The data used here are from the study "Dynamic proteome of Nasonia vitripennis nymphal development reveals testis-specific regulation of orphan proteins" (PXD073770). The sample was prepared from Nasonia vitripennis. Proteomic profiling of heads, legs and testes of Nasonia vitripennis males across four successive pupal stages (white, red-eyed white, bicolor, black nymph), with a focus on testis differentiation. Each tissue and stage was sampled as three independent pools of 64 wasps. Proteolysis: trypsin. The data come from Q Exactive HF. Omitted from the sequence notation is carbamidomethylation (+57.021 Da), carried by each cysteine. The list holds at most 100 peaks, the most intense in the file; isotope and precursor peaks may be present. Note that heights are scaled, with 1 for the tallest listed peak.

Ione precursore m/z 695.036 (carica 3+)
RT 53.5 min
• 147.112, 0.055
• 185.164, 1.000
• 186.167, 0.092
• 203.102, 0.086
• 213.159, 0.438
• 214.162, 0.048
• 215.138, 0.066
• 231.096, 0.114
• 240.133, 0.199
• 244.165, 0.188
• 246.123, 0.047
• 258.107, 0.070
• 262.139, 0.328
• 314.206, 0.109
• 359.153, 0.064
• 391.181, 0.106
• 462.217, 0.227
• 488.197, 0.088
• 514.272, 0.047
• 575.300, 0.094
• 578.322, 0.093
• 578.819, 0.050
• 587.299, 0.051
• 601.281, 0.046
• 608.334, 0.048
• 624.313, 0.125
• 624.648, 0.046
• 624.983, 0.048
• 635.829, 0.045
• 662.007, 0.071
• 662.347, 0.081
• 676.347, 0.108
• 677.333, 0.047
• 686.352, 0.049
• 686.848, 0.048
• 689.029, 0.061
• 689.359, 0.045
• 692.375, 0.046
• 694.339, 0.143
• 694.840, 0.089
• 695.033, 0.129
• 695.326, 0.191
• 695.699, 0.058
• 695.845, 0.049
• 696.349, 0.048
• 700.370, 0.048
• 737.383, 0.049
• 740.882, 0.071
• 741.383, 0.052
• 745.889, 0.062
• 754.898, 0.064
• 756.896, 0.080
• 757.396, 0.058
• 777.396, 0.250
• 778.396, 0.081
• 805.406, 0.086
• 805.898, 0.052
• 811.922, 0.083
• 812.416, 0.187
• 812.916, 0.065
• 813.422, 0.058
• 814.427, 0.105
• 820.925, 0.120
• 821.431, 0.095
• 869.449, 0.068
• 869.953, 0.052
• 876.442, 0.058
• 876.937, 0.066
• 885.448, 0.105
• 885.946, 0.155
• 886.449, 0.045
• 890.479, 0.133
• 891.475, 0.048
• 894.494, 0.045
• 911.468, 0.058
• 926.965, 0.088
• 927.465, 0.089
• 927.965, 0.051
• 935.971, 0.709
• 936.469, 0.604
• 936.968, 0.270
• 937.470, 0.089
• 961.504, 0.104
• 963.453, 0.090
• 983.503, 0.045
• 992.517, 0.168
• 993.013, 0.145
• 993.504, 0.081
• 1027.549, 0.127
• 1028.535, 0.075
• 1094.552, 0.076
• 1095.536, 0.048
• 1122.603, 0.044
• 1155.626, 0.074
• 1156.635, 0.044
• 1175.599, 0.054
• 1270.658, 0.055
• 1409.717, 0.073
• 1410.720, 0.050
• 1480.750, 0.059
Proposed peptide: VLTEQEIDKHLTTIAEKD [99%]
Theoretical neutral mass: 2082.0845 Da; Cleavages seen: 16 of 17; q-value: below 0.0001; Protein match: Proteasome subunit alpha type (100118195, A0A7M7G8I1); Protein positions: 229-246; Taxon: Nasonia vitripennis; Neutral mass: 2082.086 Da; Stretches of unproven order: K17-D18
Ions assigned:
ion	m/z
y(2)+	262.139
y(3)+	391.181
y(4)+	462.217
y(5)+	575.300
y(6)+	676.347
y(7)+	777.396
y(8)+	890.479
y(9)+	1027.549
y(9)++	514.272
y(10)+	1155.626
y(10)++	578.322
y(11)+	1270.658
y(11)++	635.829
y(12)++	692.375
y(13)++	756.896
y(14)++	820.925
y(15)++	885.448
y(16)++	935.971
y(16)+++	624.313
y(17)++	992.517
y(17)+++	662.007
b(2)+	213.159
b(3)+	314.206
b(13)++	754.898
y(14)-H2O++	811.922
y(14)-NH3++	812.416
y(15)-H2O++	876.442
y(16)-H2O++	926.965
y(17)-H2O++	983.503
b(10)-H2O+	1175.599
b(13)-H2O++	745.889
a(2)+	185.164
prec-H2O+++	689.029
prec+++	695.033
internal TT	203.102
internal LT	215.138
internal TE	231.096
internal EQ	258.107
internal TEQ	359.153
internal TEQE	488.197
a(2)+ isotope	186.167
b(2)+ isotope	214.162
y(10)++ isotope	578.819
y(16)+++ isotope	624.648
y(16)+++ 2nd isotope	624.983
y(17)+++ isotope	662.347
prec-H2O+++ isotope	689.359
y(13)++ isotope	757.396
y(7)+ isotope	778.396
y(14)-NH3++ isotope	812.916
y(14)-NH3++ 2nd isotope	813.422
y(14)++ isotope	821.431
y(15)-H2O++ isotope	876.937
y(15)++ isotope	885.946
y(15)++ 2nd isotope	886.449
y(8)+ isotope	891.475
y(16)-H2O++ isotope	927.465
y(16)-H2O++ 2nd isotope	927.965
y(16)++ isotope	936.469
y(16)++ 2nd isotope	936.968
y(16)++ 3rd isotope	937.470
y(17)++ isotope	993.013
y(10)+ isotope	1156.635